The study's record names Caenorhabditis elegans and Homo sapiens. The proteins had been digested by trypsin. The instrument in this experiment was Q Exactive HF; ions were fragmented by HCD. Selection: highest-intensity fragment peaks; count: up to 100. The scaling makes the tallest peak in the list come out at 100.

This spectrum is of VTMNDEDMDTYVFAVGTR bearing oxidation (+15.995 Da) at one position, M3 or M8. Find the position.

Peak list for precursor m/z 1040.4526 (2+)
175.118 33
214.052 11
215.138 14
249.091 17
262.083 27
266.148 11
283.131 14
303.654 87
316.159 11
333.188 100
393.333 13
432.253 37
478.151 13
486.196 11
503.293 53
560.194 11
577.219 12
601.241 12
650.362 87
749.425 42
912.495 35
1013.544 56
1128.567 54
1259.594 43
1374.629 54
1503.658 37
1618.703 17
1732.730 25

Supporting ion data: y11 at 1259.594, y12 at 1374.629 and y13 at 1503.658. Fit: M3, not M8. The modification resides on M3; written in full, VTM[Oxidation]NDEDMDTYVFAVGTR.

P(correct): 99%
Fragment matches: 175.118: y1 | 249.091: TM[Oxidation] internal | 262.083: M[Oxidation]N internal | 316.159: y3-NH3 | 333.188: y3 | 432.253: y4 | 503.293: y5 | 560.194: b5-NH3 | 577.219: b5 | 650.362: y6 | 749.425: y7 | 912.495: y8 | 1013.544: y9 | 1128.567: y10 | 1259.594: y11 | 1374.629: y12 | 1503.658: y13 | 1618.703: y14 | 1732.730: y15